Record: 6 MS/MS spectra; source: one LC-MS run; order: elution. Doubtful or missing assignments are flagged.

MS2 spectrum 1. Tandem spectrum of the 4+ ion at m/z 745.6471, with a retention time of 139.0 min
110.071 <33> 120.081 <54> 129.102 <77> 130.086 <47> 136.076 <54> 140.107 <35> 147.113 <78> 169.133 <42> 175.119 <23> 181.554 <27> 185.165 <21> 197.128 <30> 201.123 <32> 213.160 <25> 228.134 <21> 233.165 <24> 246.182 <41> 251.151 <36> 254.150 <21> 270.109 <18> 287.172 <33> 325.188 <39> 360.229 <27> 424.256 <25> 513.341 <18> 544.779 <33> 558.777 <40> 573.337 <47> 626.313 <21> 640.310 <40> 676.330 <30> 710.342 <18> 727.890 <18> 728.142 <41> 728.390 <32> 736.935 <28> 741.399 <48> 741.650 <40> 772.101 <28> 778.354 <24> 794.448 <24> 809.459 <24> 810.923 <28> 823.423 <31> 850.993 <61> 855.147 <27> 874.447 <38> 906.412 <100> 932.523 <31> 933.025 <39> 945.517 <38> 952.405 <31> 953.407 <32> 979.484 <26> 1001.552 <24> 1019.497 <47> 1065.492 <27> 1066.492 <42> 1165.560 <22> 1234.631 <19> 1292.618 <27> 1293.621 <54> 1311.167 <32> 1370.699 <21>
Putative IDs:
- ASEEHLK(prop)QHYIDLK(prop)DRPFFPGLVK (unlikely, 35%)
Precursor neutral mass: 2978.559 Da
Annotated peaks:
* 147.113 = y1 +K
* 246.182 = y2 +V
* 513.341 = y5 +PGL
* 736.935 = y12^2
* 794.448 = y13^2 +D
* 850.993 = y14^2 +I
* 932.523 = y15^2 +Y
* 809.459 = y19^3
* 855.147 = y20^3 +H
* 727.890 = y23^4 +SEE
* 979.484 = b8
* 558.777 = b9^2 +H
* 640.310 = b10^2 +Y
* 1311.167 = b21^2
* 874.447 = b21^3
* 129.102 = y1-H2O
* 130.086 = y1-NH3
* 270.109 = b3-H2O
* 741.399 = p-NH3^4
* 110.071 = H immonium
* 120.081 = F immonium
* 136.076 = Y immonium
* 728.142 = y23^4 13C
* 728.390 = y23^4 13C2
* 741.650 = p-NH3^4 13C
* 933.025 = y15^2 13C

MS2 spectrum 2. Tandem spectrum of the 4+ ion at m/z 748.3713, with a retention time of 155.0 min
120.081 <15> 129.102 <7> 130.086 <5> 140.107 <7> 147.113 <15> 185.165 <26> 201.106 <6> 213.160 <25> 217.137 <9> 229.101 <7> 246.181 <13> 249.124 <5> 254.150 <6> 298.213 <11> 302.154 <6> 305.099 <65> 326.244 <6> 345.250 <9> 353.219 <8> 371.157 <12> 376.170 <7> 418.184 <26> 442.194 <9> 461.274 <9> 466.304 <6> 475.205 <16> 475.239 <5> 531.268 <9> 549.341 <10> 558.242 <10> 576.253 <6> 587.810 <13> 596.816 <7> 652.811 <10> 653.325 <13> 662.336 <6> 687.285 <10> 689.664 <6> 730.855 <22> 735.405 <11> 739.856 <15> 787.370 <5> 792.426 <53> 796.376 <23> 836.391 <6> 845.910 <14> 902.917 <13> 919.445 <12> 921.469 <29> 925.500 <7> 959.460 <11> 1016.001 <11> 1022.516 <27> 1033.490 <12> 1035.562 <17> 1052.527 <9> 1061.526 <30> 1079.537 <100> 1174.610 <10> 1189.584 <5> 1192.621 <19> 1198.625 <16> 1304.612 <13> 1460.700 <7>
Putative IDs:
- VIISAPSADAPMFVMGVNHEK(cam)YDNSLK (unlikely, 25%)
- VIISAPSADAPMFVMGVNHEKYD(cam)NSLK (unlikely, 5%)
- VIISAPSADAPMFVMGVNH(cam)EKYDNSLK (unlikely, 5%)
Precursor neutral mass: 2989.456 Da
Annotated peaks (best match):
* 147.113 = y1 +K
* 461.274 = y4 +NSL
* 1304.612 = y10
* 652.811 = y10^2
* 1460.700 = y12 +GV
* 730.855 = y12^2
* 796.376 = y13^2 +M
* 845.910 = y14^2 +V
* 919.445 = y15^2 +F
* 1033.490 = y17^2 +PM
* 836.391 = y22^3
* 213.160 = b2 +VI
* 326.244 = b3 +I
* 925.500 = b10
* 129.102 = y1-H2O
* 130.086 = y1-NH3
* 787.370 = y13-H2O^2
* 466.304 = b5-H2O
* 185.165 = a2
* 371.157 = internal PSAD
* 376.170 = internal PMF
* 442.194 = internal PSADA
* 120.081 = F immonium

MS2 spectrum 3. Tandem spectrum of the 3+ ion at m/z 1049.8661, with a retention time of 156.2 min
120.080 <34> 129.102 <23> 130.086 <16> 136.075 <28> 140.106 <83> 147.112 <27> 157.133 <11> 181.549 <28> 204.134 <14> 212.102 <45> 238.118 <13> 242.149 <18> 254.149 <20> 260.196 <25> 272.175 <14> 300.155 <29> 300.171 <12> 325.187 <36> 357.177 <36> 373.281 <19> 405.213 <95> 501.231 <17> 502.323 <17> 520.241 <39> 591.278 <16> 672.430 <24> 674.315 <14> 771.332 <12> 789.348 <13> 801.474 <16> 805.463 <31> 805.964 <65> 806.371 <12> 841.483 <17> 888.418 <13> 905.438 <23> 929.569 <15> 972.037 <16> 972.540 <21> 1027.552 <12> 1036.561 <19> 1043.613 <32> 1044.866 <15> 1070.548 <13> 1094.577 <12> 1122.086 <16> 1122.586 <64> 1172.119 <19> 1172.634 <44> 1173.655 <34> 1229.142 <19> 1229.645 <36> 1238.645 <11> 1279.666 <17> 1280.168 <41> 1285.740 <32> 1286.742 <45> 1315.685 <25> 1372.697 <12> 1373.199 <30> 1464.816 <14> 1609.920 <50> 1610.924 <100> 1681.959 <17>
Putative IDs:
- YGK(prop)DATNVGDEGGFAPNILENKEGLELLK (probable, 90%)
Precursor error: -0.2 ppm
Intensity explained: 46%
Backbone bonds with an ion: 15 of 28
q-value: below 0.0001
From protein: Alpha-enolase (ENO1, P06733)
Precursor neutral mass: 3146.576 Da
Annotated peaks:
* 147.112 = y1 +K
* 260.196 = y2 +L
* 373.281 = y3 +L
* 502.323 = y4 +E
* 672.430 = y6 +GL
* 801.474 = y7 +E
* 929.569 = y8 +K
* 1043.613 = y9 +N
* 1285.740 = y11 +LE
* 1609.920 = y14 +PNI
* 805.463 = y14^2
* 1122.086 = y21^2
* 405.213 = b3 +YGK(prop)
* 520.241 = b4 +D
* 591.278 = b5 +A
* 806.371 = b7 +TN
* 905.438 = b8 +V
* 129.102 = y1-H2O
* 130.086 = y1-NH3
* 1027.552 = y19-NH3^2
* 674.315 = b6-H2O
* 789.348 = b7-NH3
* 888.418 = b8-NH3
* 300.155 = internal EGL
* 325.187 = internal PNI
* 357.177 = internal GK(prop)D
* 501.231 = internal ENKE
* 120.080 = F immonium
* 136.075 = Y immonium
* 1286.742 = y11 13C

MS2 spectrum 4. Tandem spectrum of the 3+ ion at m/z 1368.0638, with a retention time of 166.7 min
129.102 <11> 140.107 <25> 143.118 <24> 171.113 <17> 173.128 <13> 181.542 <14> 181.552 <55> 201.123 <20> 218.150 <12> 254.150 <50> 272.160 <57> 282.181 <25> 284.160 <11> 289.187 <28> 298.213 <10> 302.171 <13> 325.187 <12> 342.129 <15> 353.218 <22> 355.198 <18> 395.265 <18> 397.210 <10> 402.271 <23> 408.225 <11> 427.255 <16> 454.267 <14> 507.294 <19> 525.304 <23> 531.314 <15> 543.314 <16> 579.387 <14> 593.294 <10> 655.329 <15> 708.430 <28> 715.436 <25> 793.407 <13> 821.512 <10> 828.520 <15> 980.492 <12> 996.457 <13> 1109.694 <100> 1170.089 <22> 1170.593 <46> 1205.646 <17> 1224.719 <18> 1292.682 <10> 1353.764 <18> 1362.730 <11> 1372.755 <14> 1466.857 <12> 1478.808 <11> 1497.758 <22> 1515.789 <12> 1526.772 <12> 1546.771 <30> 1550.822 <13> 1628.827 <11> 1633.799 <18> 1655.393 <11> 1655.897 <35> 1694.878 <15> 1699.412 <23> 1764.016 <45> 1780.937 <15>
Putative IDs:
- GITVTAYSPLGSPDRPWAKPEDPSLLEDPK(prop)IK(prop)EIAAK (possible, 40%)
Precursor neutral mass: 4101.170 Da
Annotated peaks:
* 218.150 = y2 +AK
* 289.187 = y3 +A
* 402.271 = y4 +I
* 531.314 = y5 +E
* 715.436 = y6 +K(prop)
* 828.520 = y7 +I
* 1109.694 = y9 +PK(prop)
* 1224.719 = y10 +D
* 1353.764 = y11 +E
* 1466.857 = y12 +L
* 1764.016 = y15 +PSL
* 1655.393 = y29^2
* 171.113 = b2 +GI
* 272.160 = b3 +T
* 543.314 = b6 +VTA
* 793.407 = b8 +YS
* 1515.789 = b15
* 1170.089 = b22^2
* 129.102 = y1-H2O
* 201.123 = y2-NH3
* 254.150 = b3-H2O
* 353.218 = b4-H2O
* 454.267 = b5-H2O
* 525.304 = b6-H2O
* 1497.758 = b15-H2O
* 1628.827 = b30-H2O^2
* 143.118 = a2
* 282.181 = internal PK(prop)
* 284.160 = internal TVT-H2O
* 298.213 = internal K(prop)I
* 302.171 = internal TVT
* 342.129 = internal PED
* 355.198 = internal KPE
* 395.265 = internal PK(prop)I
* 397.210 = internal DPK(prop)
* 427.255 = internal IK(prop)E
* 579.387 = internal PK(prop)IK(prop)
* 655.329 = internal PSLLED
* 708.430 = internal PK(prop)IK(prop)E
* 821.512 = internal PK(prop)IK(prop)EI
* 1170.593 = b22^2 13C
* 1655.897 = y29^2 13C

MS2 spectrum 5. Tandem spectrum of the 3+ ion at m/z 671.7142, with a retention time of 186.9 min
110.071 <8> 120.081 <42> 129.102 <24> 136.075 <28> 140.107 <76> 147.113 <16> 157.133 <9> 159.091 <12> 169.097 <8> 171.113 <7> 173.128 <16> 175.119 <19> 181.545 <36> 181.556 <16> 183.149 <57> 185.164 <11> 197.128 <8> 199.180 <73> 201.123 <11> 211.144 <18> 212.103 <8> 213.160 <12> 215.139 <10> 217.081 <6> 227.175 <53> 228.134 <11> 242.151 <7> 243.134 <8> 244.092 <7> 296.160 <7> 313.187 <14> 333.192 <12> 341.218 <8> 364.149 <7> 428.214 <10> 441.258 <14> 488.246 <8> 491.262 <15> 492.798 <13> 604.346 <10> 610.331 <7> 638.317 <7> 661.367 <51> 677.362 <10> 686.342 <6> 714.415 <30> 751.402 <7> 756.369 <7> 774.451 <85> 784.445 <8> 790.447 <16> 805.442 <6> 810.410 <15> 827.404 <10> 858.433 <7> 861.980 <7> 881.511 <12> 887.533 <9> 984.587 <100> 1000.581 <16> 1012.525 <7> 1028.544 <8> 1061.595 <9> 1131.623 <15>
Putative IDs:
- LLLNN(deam)GAK(prop)M(ox)PILGLGTWK with an M+1 precursor (likely, 75%)
- LLLN(deam)NGAK(prop)M(ox)PILGLGTWK with an M+1 precursor (unlikely, 15%)
From protein: Aldo-keto reductase family 1 member B1 (AKR1B1, P15121)
Precursor neutral mass: 2012.121 Da (M+1 peak)
Annotated peaks (best match):
* 147.113 = y1 +K
* 333.192 = y2 +W
* 491.262 = y4 +GT
* 604.346 = y5 +L
* 661.367 = y6 +G
* 774.451 = y7 +L
* 887.533 = y8 +I
* 984.587 = y9 +P
* 492.798 = y9^2
* 1131.623 = y10 +M(ox)
* 227.175 = b2 +LL
* 881.511 = b8
* 441.258 = b8^2
* 1028.544 = b9 +M(ox)
* 129.102 = y1-H2O
* 1061.595 = b10-CH4SO
* 199.180 = a2
* 171.113 = internal LG
* 183.149 = internal PI-CO
* 211.144 = internal PI
* 228.134 = internal LN
* 244.092 = internal N(deam)GA
* 313.187 = internal GAK(prop)
* 341.218 = internal LLN
* 428.214 = internal N(deam)GAK(prop)
* 159.091 = W immonium

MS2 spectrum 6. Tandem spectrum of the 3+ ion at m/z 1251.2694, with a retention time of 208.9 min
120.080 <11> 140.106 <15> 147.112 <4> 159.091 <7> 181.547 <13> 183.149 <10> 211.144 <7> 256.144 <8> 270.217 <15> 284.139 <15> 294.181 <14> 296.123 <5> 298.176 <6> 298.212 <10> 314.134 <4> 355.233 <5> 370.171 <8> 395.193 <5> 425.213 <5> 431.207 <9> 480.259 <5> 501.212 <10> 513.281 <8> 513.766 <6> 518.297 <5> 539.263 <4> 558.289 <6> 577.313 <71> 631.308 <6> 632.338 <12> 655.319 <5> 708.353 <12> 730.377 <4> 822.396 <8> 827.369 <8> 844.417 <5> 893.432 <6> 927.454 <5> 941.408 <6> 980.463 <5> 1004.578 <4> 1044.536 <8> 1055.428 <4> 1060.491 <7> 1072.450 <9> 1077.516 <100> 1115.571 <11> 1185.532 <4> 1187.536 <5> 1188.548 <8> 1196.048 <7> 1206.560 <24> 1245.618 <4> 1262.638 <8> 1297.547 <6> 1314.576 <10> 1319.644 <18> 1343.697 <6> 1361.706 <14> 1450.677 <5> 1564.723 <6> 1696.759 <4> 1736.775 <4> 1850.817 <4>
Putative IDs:
- K(prop)IGYNPDTVAFVPISGWNGDNMLEPSANMPWFK (possible, 55%)
- (prop)-KIGYNPDTVAFVPISGWNGDNMLEPSANMPWFK (unlikely, 30%)
Precursor neutral mass: 3750.786 Da
Annotated peaks (best match):
* 147.112 = y1 +K
* 294.181 = y2 +F
* 480.259 = y3 +W
* 577.313 = y4 +P
* 708.353 = y5 +M
* 822.396 = y6 +N
* 893.432 = y7 +A
* 980.463 = y8 +S
* 1077.516 = y9 +P
* 539.263 = y9^2
* 1206.560 = y10 +E
* 1319.644 = y11 +L
* 1450.677 = y12 +M
* 1564.723 = y13 +N
* 1736.775 = y15 +GD
* 1850.817 = y16 +N
* 1196.048 = y21^2
* 298.212 = b2 +K(prop)I
* 355.233 = b3 +G
* 518.297 = b4 +Y
* 632.338 = b5 +N
* 844.417 = b7 +PD
* 1044.536 = b9 +TV
* 1115.571 = b10 +A
* 558.289 = b10^2
* 1262.638 = b11 +F
* 1361.706 = b12 +V
* 1060.491 = y9-NH3
* 1188.548 = y10-H2O
* 1187.536 = y21-NH3^2
* 927.454 = b8-H2O
* 513.766 = b9-H2O^2
* 1343.697 = b12-H2O
* 270.217 = a2
* 183.149 = internal PI-CO
* 211.144 = internal PI
* 256.144 = internal PW-CO
* 284.139 = internal PW
* 296.123 = internal PDT-H2O
* 298.176 = internal PIS
* 314.134 = internal PDT
* 370.171 = internal PSAN
* 431.207 = internal PWF
* 501.212 = internal PSANM
* 631.308 = internal PDTVAF
* 655.319 = internal PISGWN
* 120.080 = F immonium
* 159.091 = W immonium

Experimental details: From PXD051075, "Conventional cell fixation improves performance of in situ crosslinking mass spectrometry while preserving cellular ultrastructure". The study's record names Escherichia coli and Homo sapiens. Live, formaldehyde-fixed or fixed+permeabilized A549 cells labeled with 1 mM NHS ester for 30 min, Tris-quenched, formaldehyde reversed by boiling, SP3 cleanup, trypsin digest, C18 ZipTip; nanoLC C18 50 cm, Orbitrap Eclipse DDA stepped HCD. The sample: strain: A549; material: cells; treatment: no fixation; dose: 1 mM labeling reagent; time: 30 min labeling; medium: Ham's F-12K with 10% FBS. Protease: trypsin. The peptide ions were fragmented by HCD; the mass spectrometer was Orbitrap Eclipse.